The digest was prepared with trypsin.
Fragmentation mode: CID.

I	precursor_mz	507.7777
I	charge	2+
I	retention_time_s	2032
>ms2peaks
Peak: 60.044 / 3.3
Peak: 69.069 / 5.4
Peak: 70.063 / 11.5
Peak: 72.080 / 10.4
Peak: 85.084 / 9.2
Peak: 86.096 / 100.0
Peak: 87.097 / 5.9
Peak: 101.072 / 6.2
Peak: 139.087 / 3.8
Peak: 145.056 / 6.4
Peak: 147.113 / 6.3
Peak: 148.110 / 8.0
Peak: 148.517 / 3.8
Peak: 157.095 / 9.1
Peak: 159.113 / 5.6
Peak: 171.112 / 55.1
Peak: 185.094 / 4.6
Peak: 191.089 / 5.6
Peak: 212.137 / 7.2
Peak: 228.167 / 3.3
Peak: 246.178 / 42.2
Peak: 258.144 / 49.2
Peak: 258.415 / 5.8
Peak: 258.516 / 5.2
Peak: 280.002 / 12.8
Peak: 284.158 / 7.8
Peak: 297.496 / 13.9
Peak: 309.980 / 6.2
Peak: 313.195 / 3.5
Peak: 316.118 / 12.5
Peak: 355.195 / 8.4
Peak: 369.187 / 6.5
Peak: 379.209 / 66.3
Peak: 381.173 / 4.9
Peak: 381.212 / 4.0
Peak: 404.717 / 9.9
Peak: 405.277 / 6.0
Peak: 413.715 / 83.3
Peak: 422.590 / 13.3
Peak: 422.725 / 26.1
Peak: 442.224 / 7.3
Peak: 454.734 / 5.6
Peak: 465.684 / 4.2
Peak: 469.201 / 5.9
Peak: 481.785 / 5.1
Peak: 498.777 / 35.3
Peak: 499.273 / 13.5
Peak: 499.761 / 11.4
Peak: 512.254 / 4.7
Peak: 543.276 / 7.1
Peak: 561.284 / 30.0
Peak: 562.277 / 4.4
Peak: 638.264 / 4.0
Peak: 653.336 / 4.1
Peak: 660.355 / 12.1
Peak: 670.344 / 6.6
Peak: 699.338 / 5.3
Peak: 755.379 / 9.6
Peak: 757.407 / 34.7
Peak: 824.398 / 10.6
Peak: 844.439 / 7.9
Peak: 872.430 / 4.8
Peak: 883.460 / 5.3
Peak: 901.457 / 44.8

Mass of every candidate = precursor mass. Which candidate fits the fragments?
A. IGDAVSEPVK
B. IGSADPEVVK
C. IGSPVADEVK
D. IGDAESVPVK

Candidate C. Looking at matched b and y ions, we get 7 for A, 9 for B, 12 for C and 6 for D.

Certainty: 99%
Fragment assignments: immonium S at 60.044; immonium P at 70.063; immonium V at 72.080; immonium L/I at 86.096; y1 at 147.113; b2 at 171.112; y2 at 246.178; b3 at 258.144; SPV internal at 284.158; b4 at 355.195; y7^2 at 379.209; y8-H2O^2 at 413.715; y8^2 at 422.725; y9-H2O^2 at 442.224; precursor-H2O^2 at 498.777; precursor-NH3^2 at 499.273; y5-H2O at 543.276; y5 at 561.284; y6 at 660.355; y7 at 757.407; y8 at 844.439; y9-H2O at 883.460; y9 at 901.457